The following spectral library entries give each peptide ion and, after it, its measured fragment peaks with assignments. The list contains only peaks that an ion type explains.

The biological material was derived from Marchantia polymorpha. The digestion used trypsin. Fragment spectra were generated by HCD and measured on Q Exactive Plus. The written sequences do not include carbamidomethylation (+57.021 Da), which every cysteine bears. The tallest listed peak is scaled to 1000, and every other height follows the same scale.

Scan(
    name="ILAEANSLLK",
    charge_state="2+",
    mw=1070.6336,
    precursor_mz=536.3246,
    peaks={102.055: (19, "E immonium"), 129.102: (48, "y_1-H2O+"), 130.086: (19, "y_1-NH3+"), 147.113: (65, "y_1+"), 157.133: (46, "int LA-CO"), 173.092: (20, "int AE-CO"), 185.128: (50, "int LA"), 199.180: (940, "a_2+"), 201.086: (47, "int AE"), 227.175: (383, "b_2+"), 260.196: (38, "y_2+"), 272.123: (22, "int AEA"), 298.212: (47, "b_3+"), 315.166: (18, "int NSL"), 373.280: (31, "y_3+"), 460.317: (49, "y_4+"), 574.351: (43, "y_5+"), 645.393: (163, "y_6+"), 682.338: (35, "b_7-NH3+"), 699.363: (29, "b_7+"), 774.433: (224, "y_7+"), 827.456: (24, "y_8-H2O+"), 828.446: (23, "y_8-NH3+"), 845.470: (1000, "y_8+"), 958.554: (209, "y_9+")}
)
Assignment confidence: 0.99

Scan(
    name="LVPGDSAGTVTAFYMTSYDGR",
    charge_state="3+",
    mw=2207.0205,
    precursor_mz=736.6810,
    peaks={104.053: (214, "M immonium"), 120.081: (809, "F immonium"), 136.075: (1000, "Y immonium"), 173.128: (64, "int TV-CO"), 175.118: (69, "y_1+"), 185.164: (606, "a_2+"), 201.122: (152, "int TV"), 213.159: (277, "b_2+"), 216.097: (342, "int SAG"), 219.113: (68, "int AF"), 232.140: (491, "y_2+"), 270.108: (120, "int PGD"), 347.166: (95, "y_3+"), 510.229: (249, "y_4+"), 597.260: (435, "y_5+"), 698.307: (735, "y_6+"), 829.348: (572, "y_7+"), 992.411: (428, "y_8+"), 1139.478: (222, "y_9+"), 1210.517: (111, "y_10+"), 1311.572: (111, "y_11+")}
)
Assignment confidence: 0.99

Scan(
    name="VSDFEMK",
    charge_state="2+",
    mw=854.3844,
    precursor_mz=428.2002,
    peaks={102.055: (26, "E immonium"), 120.081: (205, "F immonium"), 129.102: (233, "y_1-H2O+"), 130.086: (86, "y_1-NH3+"), 147.113: (228, "y_1+"), 159.113: (345, "a_2+"), 169.097: (31, "b_2-H2O+"), 187.107: (174, "b_2+"), 203.066: (46, "int SD"), 235.107: (50, "int DF-CO"), 260.141: (62, "y_2-H2O+"), 263.102: (79, "int DF"), 277.118: (152, "int FE"), 278.153: (449, "y_2+"), 350.134: (116, "int SDF"), 389.185: (148, "y_3-H2O+"), 392.144: (158, "int DFE"), 407.195: (80, "y_3+"), 479.178: (219, "int SDFE"), 554.264: (316, "y_4+"), 669.291: (323, "y_5+"), 738.305: (71, "y_6-H2O+"), 756.322: (1000, "y_6+")}
)
Assignment confidence: 0.99

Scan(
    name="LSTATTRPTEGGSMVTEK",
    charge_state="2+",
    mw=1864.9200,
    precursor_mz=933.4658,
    peaks={102.055: (79, "E immonium"), 104.053: (116, "M immonium"), 129.102: (345, "y_1-H2O+"), 130.086: (154, "y_1-NH3+"), 147.112: (608, "y_1+"), 258.145: (272, "y_2-H2O+"), 276.155: (311, "y_2+"), 284.159: (109, "b_3-H2O+"), 377.201: (1000, "y_3+"), 476.269: (186, "y_4+"), 621.307: (120, "b_13-H2O++"), 621.811: (129, "b_13-H2O++ M+1"), 630.312: (219, "b_13++"), 686.822: (132, "b_14-H2O++"), 687.842: (112, "y_13-H2O++"), 731.406: (221, "b_7+"), 745.364: (92, "b_15++"), 795.891: (155, "b_16++"), 876.921: (135, "y_17++"), 924.458: (489, "parent-H2O++"), 1058.547: (187, "b_10+"), 1135.525: (220, "y_11+"), 1259.614: (177, "b_13+"), 1390.662: (300, "b_14+"), 1461.722: (171, "a_15+"), 1489.733: (379, "b_15+"), 1719.801: (157, "b_17+")}
)
Assignment confidence: 0.99